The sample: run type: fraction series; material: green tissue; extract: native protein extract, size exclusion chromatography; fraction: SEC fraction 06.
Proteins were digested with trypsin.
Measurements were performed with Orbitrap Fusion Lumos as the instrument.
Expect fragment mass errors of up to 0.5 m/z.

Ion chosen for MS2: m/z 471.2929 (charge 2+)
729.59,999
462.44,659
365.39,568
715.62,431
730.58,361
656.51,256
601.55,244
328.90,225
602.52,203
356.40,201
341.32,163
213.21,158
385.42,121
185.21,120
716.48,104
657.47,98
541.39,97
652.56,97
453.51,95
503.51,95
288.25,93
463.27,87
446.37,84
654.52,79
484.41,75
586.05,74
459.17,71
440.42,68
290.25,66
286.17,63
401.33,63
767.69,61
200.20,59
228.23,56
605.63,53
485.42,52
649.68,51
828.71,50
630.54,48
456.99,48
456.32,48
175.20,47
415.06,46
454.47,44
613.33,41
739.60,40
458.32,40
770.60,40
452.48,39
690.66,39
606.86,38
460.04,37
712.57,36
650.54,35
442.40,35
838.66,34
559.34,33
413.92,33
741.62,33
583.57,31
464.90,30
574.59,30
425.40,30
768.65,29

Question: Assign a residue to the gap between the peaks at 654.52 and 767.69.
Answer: Spacing 113.17 -> leucine or isoleucine (L/I), residue mass 113.08.

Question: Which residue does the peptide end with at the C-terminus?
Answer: R (arginine).

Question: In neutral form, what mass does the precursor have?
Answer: From (m/z − 1.00728) × 2 we get 940.571 Da.

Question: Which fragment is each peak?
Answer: 175.20 -> y1 +R, 288.25 -> y2 +L, 401.33 -> y3 +L, 601.55 -> y5 +EA, 729.59 -> y6 +Q, 365.39 -> y6^2, 213.21 -> b2 +LV, 341.32 -> b3 +Q, 541.39 -> b5 +EA, 654.52 -> b6 +L, 767.69 -> b7 +L, 712.57 -> y6-17, 356.40 -> y6-18^2, 185.21 -> a2, 442.40 -> a4, 739.60 -> a7, 462.44 -> parent-18^2, 730.58 -> y6 isotope, 768.65 -> b7 isotope

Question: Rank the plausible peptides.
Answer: LVQEALLR (high)

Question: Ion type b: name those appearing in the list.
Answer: b2, b3, b5, b6 and b7.

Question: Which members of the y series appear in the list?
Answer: y1, y2, y3, y5 and y6.

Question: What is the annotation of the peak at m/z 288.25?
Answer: The peak at m/z 288.25 is y2: the last 2 residues (LR), charge 1+.